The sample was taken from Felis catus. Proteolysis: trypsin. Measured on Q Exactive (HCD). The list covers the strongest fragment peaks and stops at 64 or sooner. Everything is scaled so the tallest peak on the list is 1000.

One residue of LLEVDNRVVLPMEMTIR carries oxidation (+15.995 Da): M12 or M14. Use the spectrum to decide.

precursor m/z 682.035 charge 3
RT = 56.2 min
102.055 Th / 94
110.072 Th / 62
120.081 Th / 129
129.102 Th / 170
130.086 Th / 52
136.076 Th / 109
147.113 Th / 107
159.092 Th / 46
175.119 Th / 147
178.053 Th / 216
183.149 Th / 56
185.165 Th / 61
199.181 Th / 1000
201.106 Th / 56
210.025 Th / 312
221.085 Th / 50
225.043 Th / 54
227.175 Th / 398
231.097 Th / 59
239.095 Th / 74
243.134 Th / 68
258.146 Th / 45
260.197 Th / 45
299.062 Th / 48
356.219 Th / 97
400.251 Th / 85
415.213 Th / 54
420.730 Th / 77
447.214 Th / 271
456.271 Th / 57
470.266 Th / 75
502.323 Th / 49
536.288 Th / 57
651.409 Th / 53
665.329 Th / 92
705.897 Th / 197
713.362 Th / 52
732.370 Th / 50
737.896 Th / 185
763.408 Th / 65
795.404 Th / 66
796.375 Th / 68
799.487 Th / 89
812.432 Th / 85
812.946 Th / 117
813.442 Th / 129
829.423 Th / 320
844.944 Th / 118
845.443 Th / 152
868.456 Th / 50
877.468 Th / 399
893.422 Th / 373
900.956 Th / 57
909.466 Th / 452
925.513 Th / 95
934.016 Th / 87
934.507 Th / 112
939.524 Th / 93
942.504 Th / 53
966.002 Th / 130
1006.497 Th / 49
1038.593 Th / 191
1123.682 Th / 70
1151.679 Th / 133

With the modification at M14, the peptide reads LLEVDNRVVLPMEM[Oxidation]TIR. Placement on M14 fits y4 at 536.288 and y5 at 665.329; placement on M12 does not.

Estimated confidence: very high, 99%
Peak labels: 102.055: E immonium, 175.119: y1, 199.181: a2, 227.175: b2, 243.134: int(LE), 356.219: b3, 415.213: y7-CH4SO^2, 420.730: b7^2, 447.214: y7^2, 470.266: b8^2, 536.288: y4, 665.329: y5, 705.897: y12-CH4SO^2, 732.370: y6-CH4SO, 737.896: y12^2, 763.408: y13-CH4SO^2, 795.404: y13^2, 796.375: y6, 812.946: y14-CH4SO^2, 813.442: y14-CH4SO^2 13C, 829.423: y7-CH4SO, 844.944: y14^2, 845.443: y14^2 13C, 877.468: y15-CH4SO^2, 893.422: y7, 900.956: y15-NH3^2, 909.466: y15^2, 939.524: b8, 942.504: y8-CH4SO, 966.002: y16^2, 1006.497: y8, 1038.593: b9, 1123.682: a10, 1151.679: b10